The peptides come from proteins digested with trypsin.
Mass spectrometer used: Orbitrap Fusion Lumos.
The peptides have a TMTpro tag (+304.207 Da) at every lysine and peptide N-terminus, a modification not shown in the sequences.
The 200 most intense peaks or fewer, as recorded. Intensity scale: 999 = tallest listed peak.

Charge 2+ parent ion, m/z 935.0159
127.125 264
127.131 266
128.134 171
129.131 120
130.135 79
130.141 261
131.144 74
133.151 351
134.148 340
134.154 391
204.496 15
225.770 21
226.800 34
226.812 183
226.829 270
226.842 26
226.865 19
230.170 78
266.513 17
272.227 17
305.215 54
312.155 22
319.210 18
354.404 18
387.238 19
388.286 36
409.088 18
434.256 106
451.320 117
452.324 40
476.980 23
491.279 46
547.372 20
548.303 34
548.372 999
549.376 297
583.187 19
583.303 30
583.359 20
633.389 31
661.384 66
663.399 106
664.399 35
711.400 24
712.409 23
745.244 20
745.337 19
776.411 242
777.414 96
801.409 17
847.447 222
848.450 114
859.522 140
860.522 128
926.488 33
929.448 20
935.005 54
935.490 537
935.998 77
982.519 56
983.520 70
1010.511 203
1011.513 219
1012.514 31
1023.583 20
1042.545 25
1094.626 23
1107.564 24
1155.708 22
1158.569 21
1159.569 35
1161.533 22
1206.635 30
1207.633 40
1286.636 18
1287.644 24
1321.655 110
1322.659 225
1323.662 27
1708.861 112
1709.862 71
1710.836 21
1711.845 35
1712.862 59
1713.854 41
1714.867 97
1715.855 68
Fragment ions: 451.32: y(1); 548.37: y(2); 663.40: y(3); 859.52: y(5); 434.26: b(1); 491.28: b(2); 548.30: b(3); 661.38: b(4); 776.41: b(5); 847.45: b(6); 1010.51: b(7); 1107.56: b(8); 1206.64: b(9); 1321.66: b(10); 633.39: a(4); 982.52: a(7); 312.16: internal-PVD; 305.22: whole tag; 127.13: reporter; 127.13: reporter; 128.13: reporter; 129.13: reporter; 130.14: reporter; 130.14: reporter; 131.14: reporter; 133.15: reporter; 134.15: reporter; 134.15: reporter; 452.32: y(1) 13C; 549.38: y(2) 13C; 664.40: y(3) 13C; 777.41: b(5) 13C; 848.45: b(6) 13C; 860.52: y(5) 13C; 1011.51: b(7) 13C; 1012.51: b(7) 13C2; 1207.63: b(9) 13C
Peptide call: EGGIDAYPVDPK
Estimated probability: 99%
Also possible: -
Chemical formula: C72[13C]14H135N15[15N]4O26 | Theoretical neutral mass: 1868.0177 Da | Precursor error: -0.2 ppm | Matched intensity: 68% | Neutral mass: 1868.017 Da